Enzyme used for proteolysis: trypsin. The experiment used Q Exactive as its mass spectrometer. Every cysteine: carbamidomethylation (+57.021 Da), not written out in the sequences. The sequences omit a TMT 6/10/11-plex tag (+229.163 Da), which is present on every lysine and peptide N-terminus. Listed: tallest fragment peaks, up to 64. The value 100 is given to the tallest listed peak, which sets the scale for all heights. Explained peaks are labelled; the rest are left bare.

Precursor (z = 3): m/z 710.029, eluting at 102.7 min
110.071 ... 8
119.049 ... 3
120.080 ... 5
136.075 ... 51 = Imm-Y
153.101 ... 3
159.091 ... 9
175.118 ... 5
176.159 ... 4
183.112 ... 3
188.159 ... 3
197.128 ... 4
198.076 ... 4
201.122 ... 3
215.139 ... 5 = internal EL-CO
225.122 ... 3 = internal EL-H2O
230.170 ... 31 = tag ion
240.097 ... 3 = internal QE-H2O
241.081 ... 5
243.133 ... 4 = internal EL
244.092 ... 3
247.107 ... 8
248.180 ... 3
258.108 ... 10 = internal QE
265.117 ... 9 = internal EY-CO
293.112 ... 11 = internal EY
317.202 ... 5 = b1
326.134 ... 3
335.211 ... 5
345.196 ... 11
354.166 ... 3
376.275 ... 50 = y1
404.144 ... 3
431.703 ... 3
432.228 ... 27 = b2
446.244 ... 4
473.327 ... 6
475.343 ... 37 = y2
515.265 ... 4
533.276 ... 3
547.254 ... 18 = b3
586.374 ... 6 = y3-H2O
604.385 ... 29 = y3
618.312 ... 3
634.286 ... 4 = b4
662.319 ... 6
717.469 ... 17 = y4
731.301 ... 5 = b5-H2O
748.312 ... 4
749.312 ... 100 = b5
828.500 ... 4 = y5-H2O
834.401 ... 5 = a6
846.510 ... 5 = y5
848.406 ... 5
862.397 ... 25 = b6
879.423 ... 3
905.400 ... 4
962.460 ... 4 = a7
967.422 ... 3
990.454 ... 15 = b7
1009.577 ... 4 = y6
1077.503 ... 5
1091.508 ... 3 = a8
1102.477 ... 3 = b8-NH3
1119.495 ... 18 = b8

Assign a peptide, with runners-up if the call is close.
* SN[Deamidated]DSDLQEYELEVK - high, 99%

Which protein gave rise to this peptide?
Fibronectin type III domain-containing protein 3B (FNDC3B, Q53EP0), residues 257 to 270.